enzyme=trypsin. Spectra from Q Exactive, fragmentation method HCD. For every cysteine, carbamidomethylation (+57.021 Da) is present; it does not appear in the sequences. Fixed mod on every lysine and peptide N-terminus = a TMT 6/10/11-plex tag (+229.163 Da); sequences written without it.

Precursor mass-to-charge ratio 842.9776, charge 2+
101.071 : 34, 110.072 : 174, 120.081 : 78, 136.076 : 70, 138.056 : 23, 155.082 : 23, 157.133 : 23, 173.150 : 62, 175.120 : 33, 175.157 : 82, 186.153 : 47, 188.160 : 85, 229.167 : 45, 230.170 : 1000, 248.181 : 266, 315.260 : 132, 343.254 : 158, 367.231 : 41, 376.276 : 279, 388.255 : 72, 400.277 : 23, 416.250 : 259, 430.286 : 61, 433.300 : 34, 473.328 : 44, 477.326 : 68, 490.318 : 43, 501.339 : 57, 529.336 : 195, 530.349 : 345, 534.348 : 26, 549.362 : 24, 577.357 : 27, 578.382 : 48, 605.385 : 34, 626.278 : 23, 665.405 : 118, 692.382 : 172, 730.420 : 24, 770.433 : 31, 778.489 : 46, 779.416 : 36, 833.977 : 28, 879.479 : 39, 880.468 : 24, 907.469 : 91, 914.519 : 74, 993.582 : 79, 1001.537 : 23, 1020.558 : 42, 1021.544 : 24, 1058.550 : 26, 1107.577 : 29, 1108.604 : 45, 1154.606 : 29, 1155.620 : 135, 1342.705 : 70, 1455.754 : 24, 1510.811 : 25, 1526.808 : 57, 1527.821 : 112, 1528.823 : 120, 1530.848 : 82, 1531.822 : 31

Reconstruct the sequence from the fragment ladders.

Precursor m/z 842.9776 at 2+ works out to 1683.941 Da neutral mass.

y ions, from the C-terminus, starting at water plus a proton (19.018):
y1 376.276: +357.258 = K(+229.16)
y2 477.326: +101.050 = T
y4 665.405: +188.079 = tentatively G + M, or S + T, order unknown
y5 778.489: +113.084 = L/I
y7 993.582: +215.093 = tentatively N + T, or Q + S, order unknown
y8 1108.604: +115.022 = D
y10 1342.705: +234.101 = tentatively A + Y, or F + S, or H + P, order unknown
Last y ion to MH+: 342.24 = L/I with the terminal +229.16

b-ion series, N-terminus onward, starting at 1.007 (a proton):
b1 343.254: +342.247 = L/I with the terminal +229.16
b2 430.286: +87.032 = S
b3 577.357: +147.071 = F
b4 692.382: +115.025 = D
b5 779.416: +87.034 = S
b6 907.469: +128.053 = Q
b7 1020.558: +113.089 = L/I
b8 1107.577: +87.019 = S
Step from the final b ion to the whole peptide (MH+ - H2O): 559.36 = an unresolved gap

Joining the ladders at b 1107.577 and y 477.326: 101.05 = T

Peptide: ISFDSQISTTK | calculated mass: 1683.945 Da. The mass differences alone cannot distinguish L from I.

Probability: 99%
Annotated peaks: {"101.071": "imm(Q)", "120.081": "imm(F)", "230.170": "cleaved tag", "315.260": "a1", "343.254": "b1", "376.276": "y1", "430.286": "b2", "477.326": "y2", "549.362": "a3", "577.357": "b3", "665.405": "y4", "692.382": "b4", "778.489": "y5", "779.416": "b5", "833.977": "p-H2O++", "879.479": "a6", "907.469": "b6", "993.582": "y7", "1020.558": "b7", "1107.577": "b8", "1108.604": "y8", "1342.705": "y10"}